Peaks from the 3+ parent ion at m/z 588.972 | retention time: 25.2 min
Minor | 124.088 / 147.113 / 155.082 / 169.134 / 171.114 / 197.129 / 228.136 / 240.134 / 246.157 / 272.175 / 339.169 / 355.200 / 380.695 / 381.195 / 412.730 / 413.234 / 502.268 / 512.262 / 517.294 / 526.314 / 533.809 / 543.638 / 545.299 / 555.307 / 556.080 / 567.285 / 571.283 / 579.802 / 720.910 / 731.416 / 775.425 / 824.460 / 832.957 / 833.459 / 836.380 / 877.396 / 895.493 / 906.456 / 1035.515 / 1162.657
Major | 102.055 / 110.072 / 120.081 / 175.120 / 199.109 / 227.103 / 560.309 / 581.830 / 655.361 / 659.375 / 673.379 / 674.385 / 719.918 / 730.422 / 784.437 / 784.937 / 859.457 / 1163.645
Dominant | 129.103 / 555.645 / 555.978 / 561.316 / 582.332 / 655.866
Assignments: 147.113 y(1)+ +K; 560.309 y(5)+; 659.375 y(6)+ +V; 730.422 y(7)+ +A; 859.457 y(8)+ +E; 906.456 b(9)+; 129.103 y(1)-H2O+; 380.695 b(7)-H2O++; 102.055 imm. E; 120.081 imm. F
Leading candidate: KVMFANSGAEAVENAVK, fairly high
Mods: none
Elemental formula: C76H125N21O25S
Theoretical neutral mass: 1763.8876 Da
Explained intensity: 16%
Bonds covered: 5 of 16
Residues whose order the peaks leave open: K1-A9, E13-V16

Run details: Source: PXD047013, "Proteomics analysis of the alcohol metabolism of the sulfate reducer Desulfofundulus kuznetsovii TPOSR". This one is from Desulfofundulus sp. TPOSR. Sample details: strain: TPOSR (DSM 110707); genome: GCF_011393055.1; material: cells; treatment: lactate (20 mM) as electron donor; time: mid-exponential phase. Proteins were proteolysed with trypsin. Tandem mass spectra were obtained on Orbitrap Exploris 480 by means of HCD fragmentation.